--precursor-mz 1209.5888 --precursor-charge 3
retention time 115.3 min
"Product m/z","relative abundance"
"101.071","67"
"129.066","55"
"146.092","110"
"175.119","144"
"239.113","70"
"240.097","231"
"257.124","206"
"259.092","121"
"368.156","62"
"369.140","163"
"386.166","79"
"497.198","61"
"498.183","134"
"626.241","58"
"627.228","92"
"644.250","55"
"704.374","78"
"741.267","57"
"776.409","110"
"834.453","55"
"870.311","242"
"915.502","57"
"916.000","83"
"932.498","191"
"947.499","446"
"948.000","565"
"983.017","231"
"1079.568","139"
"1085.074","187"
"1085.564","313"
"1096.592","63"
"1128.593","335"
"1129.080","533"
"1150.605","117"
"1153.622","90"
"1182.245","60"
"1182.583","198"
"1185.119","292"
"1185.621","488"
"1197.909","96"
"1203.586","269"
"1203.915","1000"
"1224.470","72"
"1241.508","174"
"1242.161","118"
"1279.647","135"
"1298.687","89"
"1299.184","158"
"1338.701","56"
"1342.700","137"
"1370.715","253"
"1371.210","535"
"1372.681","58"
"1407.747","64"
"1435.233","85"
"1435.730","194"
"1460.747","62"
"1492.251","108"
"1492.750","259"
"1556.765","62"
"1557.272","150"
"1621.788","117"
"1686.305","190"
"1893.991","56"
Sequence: QQEEENEGSNILSGFAPEFLKEAFGVNM[Oxidation]QIVR [99%]
Calculated mass: 3625.7359 Da; Precursor mass error: +2.4 ppm; Intensity explained: 73%; Residues the ladder does not order: G8-S9, N10-I11, L12-F15, P17-E18, F19-L20, G25-V26, N27-V31
Explained peaks: 101.071: a1; 175.119: y1; 239.113: b2-H2O; 240.097: b2-NH3; 257.124: b2; 259.092: int(EE); 368.156: b3-H2O; 369.140: b3-NH3; 386.166: b3; 497.198: b4-H2O; 498.183: b4-NH3; 626.241: b5-H2O; 627.228: b5-NH3; 644.250: b5; 704.374: y12 2+; 741.267: b6-NH3; 776.409: y6; 834.453: y14 2+; 870.311: b7-NH3; 915.502: y16-CH4SO 2+; 916.000: y16-CH4SO 2+ isotope; 932.498: y8; 947.499: y16 2+; 948.000: y16 2+ isotope; 983.017: y17 2+; 1079.568: y9; 1150.605: y10; 1185.119: y21 2+; 1185.621: y21 2+ isotope; 1203.586: precursor-H2O 3+; 1203.915: precursor-NH3 3+; 1279.647: y11; 1298.687: y23 2+; 1299.184: y23 2+ isotope; 1370.715: y25 2+; 1371.210: y25 2+ isotope; 1407.747: y12; 1435.233: y26 2+; 1435.730: y26 2+ isotope; 1492.251: y27 2+; 1492.750: y27 2+ isotope; 1556.765: y28 2+; 1557.272: y28 2+ isotope; 1893.991: y16

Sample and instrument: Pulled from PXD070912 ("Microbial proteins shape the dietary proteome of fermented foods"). Recorded for this sample: material: tempeh; extract: SDS lysate, S-Trap tryptic peptides. Protease: trypsin. Recorded with HCD fragmentation (instrument: Orbitrap Exploris 480).